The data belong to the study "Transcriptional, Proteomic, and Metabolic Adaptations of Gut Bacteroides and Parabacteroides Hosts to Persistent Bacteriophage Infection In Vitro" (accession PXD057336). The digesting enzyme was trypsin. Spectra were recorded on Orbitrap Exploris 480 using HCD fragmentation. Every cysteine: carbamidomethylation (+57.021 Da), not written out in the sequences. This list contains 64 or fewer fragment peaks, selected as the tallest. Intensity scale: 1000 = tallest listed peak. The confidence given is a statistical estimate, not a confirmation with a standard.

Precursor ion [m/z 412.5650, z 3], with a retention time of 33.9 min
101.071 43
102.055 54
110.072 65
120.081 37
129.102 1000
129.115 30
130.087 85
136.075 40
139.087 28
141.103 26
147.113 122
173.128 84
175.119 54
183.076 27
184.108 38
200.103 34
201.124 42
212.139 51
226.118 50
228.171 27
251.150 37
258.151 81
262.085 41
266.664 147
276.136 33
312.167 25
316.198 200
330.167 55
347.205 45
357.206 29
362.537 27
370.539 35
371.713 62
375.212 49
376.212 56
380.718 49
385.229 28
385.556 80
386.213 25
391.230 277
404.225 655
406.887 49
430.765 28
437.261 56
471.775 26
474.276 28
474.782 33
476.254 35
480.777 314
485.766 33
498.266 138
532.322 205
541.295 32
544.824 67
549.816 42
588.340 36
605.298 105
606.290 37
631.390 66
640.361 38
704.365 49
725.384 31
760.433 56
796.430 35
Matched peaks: y1 +R = 175.119 | y3 +TA = 347.205 | y4 +G = 404.225 | y5 +K = 532.322 | y5(2+) = 266.664 | y6 +V = 631.390 | y6(2+) = 316.198 | y7 +E = 760.433 | y7(2+) = 380.718 | y8(2+) +I = 437.261 | y9(2+) +S = 480.777 | y10(2+) +K = 544.824 | b2 +M[Oxidation]K = 276.136 | b4 +SI = 476.254 | b5 +E = 605.298 | b6 +V = 704.365 | y4-18 = 386.213 | y5-17(2+) = 258.151 | y7-18(2+) = 371.713 | y9-18(2+) = 471.775 | b2-64 = 212.139 | b5-64 = 541.295 | precursor-64(3+) = 391.230 | precursor-17(3+) = 406.887 | internal SI-28 = 173.128 | internal SI = 201.124 | internal VK = 228.171 | internal SIE = 330.167 | Imm-E = 102.055 | Imm-R = 129.115
Interpretation: M[Oxidation]KSIEVKGTAR (very strong, 99%)
Modifications: oxidation on M1; Chemical formula: C51H94N16O17S; Error: +2.3 ppm; Matched intensity: 55%; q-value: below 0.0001; Neutral mass: 1234.673 Da; Order not shown by the fragments: T9-A10